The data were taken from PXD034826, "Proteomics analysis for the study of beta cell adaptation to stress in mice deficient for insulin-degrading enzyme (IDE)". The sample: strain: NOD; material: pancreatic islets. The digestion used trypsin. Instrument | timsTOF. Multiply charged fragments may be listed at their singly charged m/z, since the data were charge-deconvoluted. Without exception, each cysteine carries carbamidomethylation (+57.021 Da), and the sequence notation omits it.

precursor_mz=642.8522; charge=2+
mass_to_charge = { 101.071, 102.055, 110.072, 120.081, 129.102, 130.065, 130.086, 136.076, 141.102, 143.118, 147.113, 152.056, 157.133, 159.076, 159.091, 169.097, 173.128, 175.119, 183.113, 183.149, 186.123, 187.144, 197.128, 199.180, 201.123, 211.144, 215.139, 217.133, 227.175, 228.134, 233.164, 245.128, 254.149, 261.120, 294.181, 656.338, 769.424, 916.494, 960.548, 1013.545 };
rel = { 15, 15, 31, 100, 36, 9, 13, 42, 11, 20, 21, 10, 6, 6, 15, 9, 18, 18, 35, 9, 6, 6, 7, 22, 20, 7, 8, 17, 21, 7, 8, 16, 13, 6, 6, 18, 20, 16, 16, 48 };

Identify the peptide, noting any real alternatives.
#1 LSAPFISQFFK, 0.99

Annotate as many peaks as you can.
ion	m/z
y1	147.113
y2	294.181
y5	656.338
y6	769.424
y7	916.494
y8	1013.545
b2	201.123
y1-18	129.102
y1-17	130.086
b2-18	183.113
b3-18	254.149
a2	173.128
int AP-28	141.102
int SA	159.076
int AP	169.097
int PF-28	217.133
int PF	245.128
imm Q	101.071
imm F	120.081

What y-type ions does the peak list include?
y1, y2, y5, y6, y7 and y8.

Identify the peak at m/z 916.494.
m/z 916.494 is labelled y7, which refers to the last 7 residues (FISQFFK), charge 1+.